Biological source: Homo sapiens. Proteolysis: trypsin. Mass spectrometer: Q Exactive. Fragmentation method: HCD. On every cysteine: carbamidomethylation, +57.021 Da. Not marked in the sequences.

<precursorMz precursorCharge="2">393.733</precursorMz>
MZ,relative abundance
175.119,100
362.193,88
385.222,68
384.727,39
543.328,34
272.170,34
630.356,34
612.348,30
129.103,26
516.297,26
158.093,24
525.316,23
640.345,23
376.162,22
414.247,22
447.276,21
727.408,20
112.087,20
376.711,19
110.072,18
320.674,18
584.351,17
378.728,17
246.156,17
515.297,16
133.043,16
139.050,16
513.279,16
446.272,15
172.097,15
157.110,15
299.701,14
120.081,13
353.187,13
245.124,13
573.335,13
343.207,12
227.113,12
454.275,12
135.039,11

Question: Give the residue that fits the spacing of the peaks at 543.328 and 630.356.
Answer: gap=87.028; residue=serine (S); residue mass=87.032

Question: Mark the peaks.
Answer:
  175.119 y1
  446.272 y4
  543.328 y5
  272.170 y5^2
  630.356 y6
  454.275 b4
  525.316 b5
  612.348 b6
  157.110 y1-H2O
  158.093 y1-NH3
  245.124 y2-NH3
  227.113 b2-NH3
  584.351 a6
  384.727 precursor-H2O^2
  385.222 precursor-NH3^2
  112.087 immonium R-NH3

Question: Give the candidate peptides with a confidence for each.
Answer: RSPLASR 0.99

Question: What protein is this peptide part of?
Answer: Adenylosuccinate lyase (ADSL, P30566), residues 14 to 20.

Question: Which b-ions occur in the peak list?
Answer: b4, b5 and b6.